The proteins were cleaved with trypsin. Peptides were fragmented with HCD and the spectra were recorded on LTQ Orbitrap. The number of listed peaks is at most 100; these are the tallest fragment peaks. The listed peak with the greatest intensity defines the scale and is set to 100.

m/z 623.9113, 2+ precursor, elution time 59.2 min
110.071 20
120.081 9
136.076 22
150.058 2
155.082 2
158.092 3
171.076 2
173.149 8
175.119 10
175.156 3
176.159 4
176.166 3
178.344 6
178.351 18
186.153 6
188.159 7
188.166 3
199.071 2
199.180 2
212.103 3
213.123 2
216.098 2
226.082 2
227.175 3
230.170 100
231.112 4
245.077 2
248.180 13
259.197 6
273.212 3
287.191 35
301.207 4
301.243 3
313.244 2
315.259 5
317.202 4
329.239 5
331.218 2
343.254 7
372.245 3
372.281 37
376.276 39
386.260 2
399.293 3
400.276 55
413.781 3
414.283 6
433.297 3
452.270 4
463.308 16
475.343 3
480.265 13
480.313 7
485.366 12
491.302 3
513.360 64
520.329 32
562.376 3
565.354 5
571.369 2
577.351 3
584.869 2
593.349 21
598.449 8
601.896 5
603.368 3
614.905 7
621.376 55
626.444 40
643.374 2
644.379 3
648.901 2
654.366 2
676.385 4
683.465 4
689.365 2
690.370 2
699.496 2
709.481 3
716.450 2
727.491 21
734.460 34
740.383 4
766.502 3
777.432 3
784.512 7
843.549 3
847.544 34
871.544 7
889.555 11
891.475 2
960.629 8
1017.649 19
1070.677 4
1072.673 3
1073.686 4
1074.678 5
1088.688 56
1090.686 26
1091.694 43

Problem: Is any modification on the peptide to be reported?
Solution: Yes, it has a TMT 6/10/11-plex tag on the N-terminus and a TMT 6/10/11-plex tag on K8.

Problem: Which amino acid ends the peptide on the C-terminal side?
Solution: K, that is, lysine.

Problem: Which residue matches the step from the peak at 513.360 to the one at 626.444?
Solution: Gap 113.084: leucine or isoleucine (L/I), residue mass 113.084.

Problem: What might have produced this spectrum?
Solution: [TMT6plex]-GILLTGSK[TMT6plex] - 99%

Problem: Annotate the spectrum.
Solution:
- cleaved tag, 230.17
- b3+, 513.36
- b2+, 400.28
- y4+, 621.38
- b4+, 626.44
- y1+, 376.28
- a2+, 372.28
- b1+, 287.19
- y5+, 734.46
- y6+, 847.54
- y3+, 520.33
- b5+, 727.49
- y2+, 463.31
- a3+, 485.37
- y7+, 960.63
- a4+, 598.45
- b7+, 871.54
- b6+, 784.51
- precursor-H2O++, 614.91
- a1+, 259.20
- a7+, 843.55
- y4-H2O+, 603.37
- internal IL, 227.18
- b5-H2O+, 709.48
- b6-H2O+, 766.50
- y5-H2O+, 716.45
- internal IL-CO, 199.18
- a5+, 699.50

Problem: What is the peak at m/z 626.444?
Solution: The peak at m/z 626.444 is the ion b4+, which here means the first 4 residues (GILL), charge 1+.

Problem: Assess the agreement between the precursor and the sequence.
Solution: m/z calculated: 623.9104. Resulting error: +1.5 ppm.